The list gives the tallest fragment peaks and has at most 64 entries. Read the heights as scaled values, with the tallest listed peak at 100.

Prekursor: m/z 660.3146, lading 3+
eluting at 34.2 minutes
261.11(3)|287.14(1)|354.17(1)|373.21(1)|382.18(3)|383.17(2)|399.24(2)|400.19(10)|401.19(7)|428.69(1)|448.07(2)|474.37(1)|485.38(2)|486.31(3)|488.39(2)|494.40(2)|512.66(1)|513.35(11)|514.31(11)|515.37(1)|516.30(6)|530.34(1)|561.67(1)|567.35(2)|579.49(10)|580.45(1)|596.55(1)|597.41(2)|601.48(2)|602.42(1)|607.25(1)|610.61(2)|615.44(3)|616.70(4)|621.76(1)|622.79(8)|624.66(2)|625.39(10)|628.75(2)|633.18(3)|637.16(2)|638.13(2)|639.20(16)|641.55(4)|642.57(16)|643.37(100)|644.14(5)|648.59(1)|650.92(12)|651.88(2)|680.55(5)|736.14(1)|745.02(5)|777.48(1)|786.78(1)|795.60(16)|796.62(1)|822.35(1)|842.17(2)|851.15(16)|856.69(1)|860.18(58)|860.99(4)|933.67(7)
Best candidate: LM[+15.9949]ETESDVSDRPDVIEK - 99%
Theoretical neutral mass: 1977.9201 Da
Precursor mass error: +0.9 ppm
Intensity explained: 31%
Backbone bonds with an ion: 8 of 16
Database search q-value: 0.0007
Observed mass: 1977.922 Da
What each peak is:
261.11(3) "b2"|287.14(1) "?"|354.17(1) "?"|373.21(1) "?"|382.18(3) "?"|383.17(2) "?"|399.24(2) "?"|400.19(10) "?"|401.19(7) "?"|428.69(1) "?"|448.07(2) "?"|474.37(1) "?"|485.38(2) "?"|486.31(3) "y8(2+)"|488.39(2) "y4"|494.40(2) "?"|512.66(1) "?"|513.35(11) "?"|514.31(11) "?"|515.37(1) "?"|516.30(6) "?"|530.34(1) "?"|561.67(1) "?"|567.35(2) "?"|579.49(10) "y10(2+)"|580.45(1) "?"|596.55(1) "?"|597.41(2) "?"|601.48(2) "?"|602.42(1) "?"|607.25(1) "?"|610.61(2) "?"|615.44(3) "?"|616.70(4) "?"|621.76(1) "?"|622.79(8) "y16(3+)"|624.66(2) "?"|625.39(10) "?"|628.75(2) "?"|633.18(3) "?"|637.16(2) "y11(2+)"|638.13(2) "?"|639.20(16) "?"|641.55(4) "?"|642.57(16) "?"|643.37(100) "?"|644.14(5) "?"|648.59(1) "?"|650.92(12) "?"|651.88(2) "?"|680.55(5) "?"|736.14(1) "?"|745.02(5) "y13(2+)"|777.48(1) "?"|786.78(1) "?"|795.60(16) "y14(2+)"|796.62(1) "?"|822.35(1) "?"|842.17(2) "?"|851.15(16) "y15-H2O(2+)"|856.69(1) "?"|860.18(58) "y15(2+)"|860.99(4) "?"|933.67(7) "y16(2+)"

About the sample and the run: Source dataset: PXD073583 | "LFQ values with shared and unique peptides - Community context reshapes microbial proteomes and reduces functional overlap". Recorded for this sample: medium: YCFA medium. enzyme=trypsin. For these spectra the fragmentation method was CID. The fragment scans are low resolution (about ±0.5 m/z).